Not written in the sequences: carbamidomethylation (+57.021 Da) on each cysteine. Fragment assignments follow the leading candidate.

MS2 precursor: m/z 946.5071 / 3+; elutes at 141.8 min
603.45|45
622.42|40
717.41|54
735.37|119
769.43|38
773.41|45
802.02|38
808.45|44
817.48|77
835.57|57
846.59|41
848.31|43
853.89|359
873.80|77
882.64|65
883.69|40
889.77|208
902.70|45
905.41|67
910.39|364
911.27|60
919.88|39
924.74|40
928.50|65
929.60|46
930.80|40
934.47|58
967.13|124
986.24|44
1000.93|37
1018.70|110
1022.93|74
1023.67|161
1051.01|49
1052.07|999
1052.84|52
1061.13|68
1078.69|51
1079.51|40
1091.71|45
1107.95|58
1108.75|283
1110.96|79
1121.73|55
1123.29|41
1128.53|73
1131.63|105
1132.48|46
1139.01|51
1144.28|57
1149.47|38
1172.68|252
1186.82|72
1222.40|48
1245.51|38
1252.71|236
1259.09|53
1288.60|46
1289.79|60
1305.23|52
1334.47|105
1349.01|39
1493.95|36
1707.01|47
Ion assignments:
- y6, 769.43
- y7 +I, 882.64
- y14, 1707.01
- y14^2+, 853.89
- y15^2+ +L, 910.39
- y16^2+ +L, 967.13
- y17^2+ +L, 1023.67
- y18^2+ +G, 1052.07
- y20^2+ +AI, 1144.28
- y21^2+ +G, 1172.68
- y22^2+ +C, 1252.71
- y23^2+ +Y, 1334.47
- y23^3+, 889.77
- b7, 735.37
- b9 +GL, 905.41
- b10 +L, 1018.70
- b11 +L, 1131.63
- b7-18, 717.41
- b20^2+ or y19^2+, 1108.75
- y7 isotope, 883.69
- b11 isotope, 1132.48
Best match: GIYCGAIGLLLPTEDDK(+8.01)MIFNIPIR(+10.01)
Confidence: secure, 99%
Next best: n/a
Molecular formula: C116[13C]12H207N25[15N]6O36S2 | Error: +0.3 ppm | Bond coverage: 11 of 24 | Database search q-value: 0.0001 | Precursor neutral mass: 2836.499 Da | Stretches of unproven order: G1-I2, A6-I7, P12-M18, F20-R25

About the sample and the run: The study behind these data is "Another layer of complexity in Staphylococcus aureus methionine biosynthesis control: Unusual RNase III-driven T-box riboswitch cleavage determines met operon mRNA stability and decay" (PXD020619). Source organism: Staphylococcus aureus subsp. aureus str. Newman. For digestion, trypsin was used. The spectra were recorded with CID fragmentation. Fragment m/z values are accurate only to about 0.5.